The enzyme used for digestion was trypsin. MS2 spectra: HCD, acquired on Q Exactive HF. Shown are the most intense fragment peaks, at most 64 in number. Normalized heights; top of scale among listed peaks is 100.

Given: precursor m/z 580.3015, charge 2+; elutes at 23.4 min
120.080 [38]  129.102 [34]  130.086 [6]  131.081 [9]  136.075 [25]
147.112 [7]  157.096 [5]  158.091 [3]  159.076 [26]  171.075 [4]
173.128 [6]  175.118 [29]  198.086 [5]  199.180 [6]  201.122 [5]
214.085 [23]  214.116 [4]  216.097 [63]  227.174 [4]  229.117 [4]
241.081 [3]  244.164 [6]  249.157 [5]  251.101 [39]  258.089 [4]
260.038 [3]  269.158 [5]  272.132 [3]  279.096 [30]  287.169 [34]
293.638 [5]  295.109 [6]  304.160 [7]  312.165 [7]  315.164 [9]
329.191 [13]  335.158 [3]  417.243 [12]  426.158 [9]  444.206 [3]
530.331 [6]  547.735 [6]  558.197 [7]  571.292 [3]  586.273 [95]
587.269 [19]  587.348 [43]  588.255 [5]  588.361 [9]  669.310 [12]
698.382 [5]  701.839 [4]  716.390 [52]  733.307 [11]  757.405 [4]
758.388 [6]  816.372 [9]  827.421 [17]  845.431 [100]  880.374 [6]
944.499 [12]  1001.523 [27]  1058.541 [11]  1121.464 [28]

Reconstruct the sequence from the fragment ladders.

For precursor m/z 580.3015 and charge 2+: neutral mass 1158.588 Da.

y series, C-terminal end first, starting from the mass of water plus a proton (19.018):
y1 175.118: +156.100 = R
y2 304.160: +129.042 = E
y3 417.243: +113.083 = L/I
y4 530.331: +113.088 = L/I
y5 587.348: +57.017 = G
y6 716.390: +129.042 = E
y7 845.431: +129.041 = E
y8 944.499: +99.068 = V
y9 1001.523: +57.024 = G
y10 1058.541: +57.018 = G
Subtracting the last y ion from MH+: 101.05 = T

Reading the b ions from the N-terminus, with a proton (1.007) as the start:
b2 159.076: +158.069 = a gap that fits A + S, or G + T (order open)
b3 216.097: +57.021 = G
b4 315.164: +99.067 = V
b5 444.206: +129.042 = E

The spectrum matches TGGVEEGLLER, whose calculated mass is 1158.588 Da. Note that the steps do not separate L from I.

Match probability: 0.99
Peaks accounted for: 845.431 (y7), 216.097 (b3), 716.390 (y6), 587.348 (y5), 287.169 (a4), 129.102 (internal-GV-CO), 175.118 (y1), 1001.523 (y9), 159.076 (b2), 827.421 (y7-H2O), 944.499 (y8), 417.243 (y3), 1058.541 (y10), 315.164 (b4), 131.081 (a2), 304.160 (y2), 530.331 (y4), 199.180 (internal-LL-CO), 157.096 (internal-GV), 698.382 (y6-H2O), 198.086 (b3-H2O), 201.122 (internal-VE-CO), 214.116 (internal-GGV), 227.174 (internal-LL), 229.117 (internal-VE), 444.206 (b5), 571.292 (precursor-H2O++), 158.091 (y1-NH3)